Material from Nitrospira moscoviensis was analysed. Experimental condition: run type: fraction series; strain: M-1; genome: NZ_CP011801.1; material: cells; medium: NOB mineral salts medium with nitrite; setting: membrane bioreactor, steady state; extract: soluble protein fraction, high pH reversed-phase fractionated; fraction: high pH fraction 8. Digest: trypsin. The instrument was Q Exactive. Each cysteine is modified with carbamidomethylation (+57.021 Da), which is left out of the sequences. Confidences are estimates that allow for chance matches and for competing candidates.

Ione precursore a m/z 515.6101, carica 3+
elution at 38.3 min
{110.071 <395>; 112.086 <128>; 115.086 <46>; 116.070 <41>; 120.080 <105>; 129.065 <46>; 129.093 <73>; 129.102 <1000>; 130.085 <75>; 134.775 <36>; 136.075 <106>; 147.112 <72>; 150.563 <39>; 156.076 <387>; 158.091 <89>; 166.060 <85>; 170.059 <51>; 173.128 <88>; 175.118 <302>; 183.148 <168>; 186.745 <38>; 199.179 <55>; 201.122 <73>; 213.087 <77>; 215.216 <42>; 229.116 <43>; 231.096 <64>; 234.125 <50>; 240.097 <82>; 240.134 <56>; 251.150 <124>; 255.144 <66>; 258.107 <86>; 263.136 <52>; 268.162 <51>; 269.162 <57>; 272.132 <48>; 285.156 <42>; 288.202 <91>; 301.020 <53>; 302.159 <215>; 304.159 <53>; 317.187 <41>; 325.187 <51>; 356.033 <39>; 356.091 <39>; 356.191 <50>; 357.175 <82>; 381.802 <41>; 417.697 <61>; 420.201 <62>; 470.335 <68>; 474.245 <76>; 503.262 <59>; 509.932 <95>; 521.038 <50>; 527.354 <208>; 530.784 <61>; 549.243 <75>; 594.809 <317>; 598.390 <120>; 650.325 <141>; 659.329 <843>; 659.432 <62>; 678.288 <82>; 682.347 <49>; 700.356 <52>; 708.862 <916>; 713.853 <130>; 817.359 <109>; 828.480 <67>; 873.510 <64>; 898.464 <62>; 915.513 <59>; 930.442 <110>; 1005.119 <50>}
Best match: KVEQIIREEMNR (99%)
Chemical formula: C64H113N21O21S | Monoisotopic mass: 1543.8141 Da | Mass error: -3.6 ppm | Explained intensity: 39% | Cleavages seen: 9 of 11 | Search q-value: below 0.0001 | Measured neutral mass: 1543.808 Da | Residues whose order the peaks leave open: M10-N11
Annotated peaks: 708.862 is y11^2+; 659.329 is y10^2+; 594.809 is y9^2+; 175.118 is y1; 650.325 is y10-H2O^2+; 112.086 is imm(R-NH3); 930.442 is y7-NH3; 817.359 is y6-NH3; 509.932 is parent-NH3^3+; 158.091 is y1-NH3; 357.175 is internal-VEQ; 678.288 is y5; 549.243 is y4; 420.201 is y3; 417.697 is y6^2+; 530.784 is y8^2+; 700.356 is y11-NH3^2+; 272.132 is y2-NH3